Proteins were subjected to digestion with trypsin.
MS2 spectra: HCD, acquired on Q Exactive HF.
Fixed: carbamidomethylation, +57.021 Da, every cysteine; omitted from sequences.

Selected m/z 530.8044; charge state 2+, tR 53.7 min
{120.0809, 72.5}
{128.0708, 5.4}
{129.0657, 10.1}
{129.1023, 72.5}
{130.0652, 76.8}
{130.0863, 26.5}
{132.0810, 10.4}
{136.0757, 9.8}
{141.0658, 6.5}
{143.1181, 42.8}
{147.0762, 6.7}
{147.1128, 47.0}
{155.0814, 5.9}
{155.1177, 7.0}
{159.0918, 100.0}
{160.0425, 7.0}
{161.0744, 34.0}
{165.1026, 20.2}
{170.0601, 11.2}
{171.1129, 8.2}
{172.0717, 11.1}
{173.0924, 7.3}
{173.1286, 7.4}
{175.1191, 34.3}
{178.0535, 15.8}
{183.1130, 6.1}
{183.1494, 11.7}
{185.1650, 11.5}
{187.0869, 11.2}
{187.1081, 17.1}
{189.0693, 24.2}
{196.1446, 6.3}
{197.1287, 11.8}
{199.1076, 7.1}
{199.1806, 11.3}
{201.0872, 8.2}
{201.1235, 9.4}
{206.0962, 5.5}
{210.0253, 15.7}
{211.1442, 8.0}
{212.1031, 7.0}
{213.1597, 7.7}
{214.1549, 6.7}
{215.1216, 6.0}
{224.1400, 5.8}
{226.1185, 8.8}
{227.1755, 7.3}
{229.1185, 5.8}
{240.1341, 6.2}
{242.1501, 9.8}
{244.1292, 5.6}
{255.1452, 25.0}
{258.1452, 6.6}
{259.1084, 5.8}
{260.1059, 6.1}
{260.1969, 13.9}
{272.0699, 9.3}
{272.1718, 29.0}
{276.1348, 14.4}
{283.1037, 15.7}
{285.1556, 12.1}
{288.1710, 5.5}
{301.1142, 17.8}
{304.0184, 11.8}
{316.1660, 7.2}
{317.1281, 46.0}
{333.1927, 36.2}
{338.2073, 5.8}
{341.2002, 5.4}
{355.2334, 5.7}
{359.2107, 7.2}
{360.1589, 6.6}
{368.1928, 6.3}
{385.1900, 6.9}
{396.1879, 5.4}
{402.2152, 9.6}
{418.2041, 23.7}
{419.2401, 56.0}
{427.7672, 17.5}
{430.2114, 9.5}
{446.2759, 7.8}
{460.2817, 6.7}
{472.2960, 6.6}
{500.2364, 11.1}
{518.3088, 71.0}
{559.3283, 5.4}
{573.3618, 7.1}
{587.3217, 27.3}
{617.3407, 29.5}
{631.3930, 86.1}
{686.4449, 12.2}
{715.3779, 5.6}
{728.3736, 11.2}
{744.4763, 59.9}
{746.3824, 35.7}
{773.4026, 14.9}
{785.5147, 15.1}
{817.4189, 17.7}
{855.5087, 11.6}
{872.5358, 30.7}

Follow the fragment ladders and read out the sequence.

The precursor sits at m/z 530.8044 with charge 2+, so the neutral mass is 1059.594 Da.

Take water plus a proton (19.018) as the start and read the y series from the C-terminus:
y1 175.1191: +156.1013 = R
y2 272.1718: +97.0527 = P
y3 419.2401: +147.0683 = F
y4 518.3088: +99.0687 = V
y5 631.3930: +113.0842 = L/I
y6 744.4763: +113.0833 = L/I
y7 872.5358: +128.0595 = Q
Delta (MH+ - last y): 188.07 = maybe G + M, or S + T; order not shown

b ions: N-terminus first, starting mass one proton (1.007):
b2 189.0693: +188.0620 = maybe G + M, or S + T; order not shown
b3 317.1281: +128.0588 = Q
b4 430.2114: +113.0833 = L/I

Reading, N- to C-terminus: (188.0620 Da)QLLVFPR (unresolved stretches are given as masses). Leu and Ile weigh the same, so both are written L.

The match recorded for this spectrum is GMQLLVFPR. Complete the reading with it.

188.0620 Da is GM, whose residues add up to 188.062.
Calculated mass 1059.590 Da; observed 1059.594 Da.

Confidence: confident
Marked peaks: 175.12 [y_1], 272.17 [y_2], 419.24 [y_3], 518.31 [y_4], 631.39 [y_5], 744.48 [y_6], 872.54 [y_7], 189.07 [b_2], 317.13 [b_3], 430.21 [b_4], 255.15 [y_2-NH3], 402.22 [y_3-NH3], 855.51 [y_7-NH3], 161.07 [a_2], 355.23 [int QLL], 120.08 [F immonium]